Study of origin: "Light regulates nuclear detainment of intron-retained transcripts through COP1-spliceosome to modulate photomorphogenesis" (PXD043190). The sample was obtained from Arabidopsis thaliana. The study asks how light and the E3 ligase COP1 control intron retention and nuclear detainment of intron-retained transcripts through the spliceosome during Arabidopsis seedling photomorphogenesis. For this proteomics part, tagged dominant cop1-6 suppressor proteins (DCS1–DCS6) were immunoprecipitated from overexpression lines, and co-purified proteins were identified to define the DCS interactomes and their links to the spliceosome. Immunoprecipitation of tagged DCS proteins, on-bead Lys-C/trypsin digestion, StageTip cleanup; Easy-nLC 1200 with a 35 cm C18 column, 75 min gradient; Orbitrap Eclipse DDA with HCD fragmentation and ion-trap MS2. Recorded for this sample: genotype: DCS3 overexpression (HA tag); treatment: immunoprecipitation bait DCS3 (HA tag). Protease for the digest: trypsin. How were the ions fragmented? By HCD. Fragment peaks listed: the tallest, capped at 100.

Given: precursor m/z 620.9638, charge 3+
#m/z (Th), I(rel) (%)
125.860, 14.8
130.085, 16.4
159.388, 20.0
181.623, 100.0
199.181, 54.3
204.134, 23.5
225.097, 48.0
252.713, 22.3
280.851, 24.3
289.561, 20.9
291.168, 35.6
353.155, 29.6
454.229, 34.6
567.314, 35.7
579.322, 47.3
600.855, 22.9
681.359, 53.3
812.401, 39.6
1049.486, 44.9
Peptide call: LLSHQPDEEMNLYSGK
ID confidence: fairly high
Monoisotopic mass: 1859.8724 Da; Error: -1.5 ppm; Cleavages seen: 7 of 15; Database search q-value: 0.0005; Stretches of unproven order: L1-Q5, P6-E9, G15-K16
Ions assigned: 199.181 a(2); 681.359 y(6); 225.097 int. SH; 579.322 b(5); 1049.486 b(9); 812.401 y(7); 567.314 y(5); 291.168 y(3); 454.229 y(4); 353.155 int. SHQ; 204.134 y(2); 130.085 y(1)-17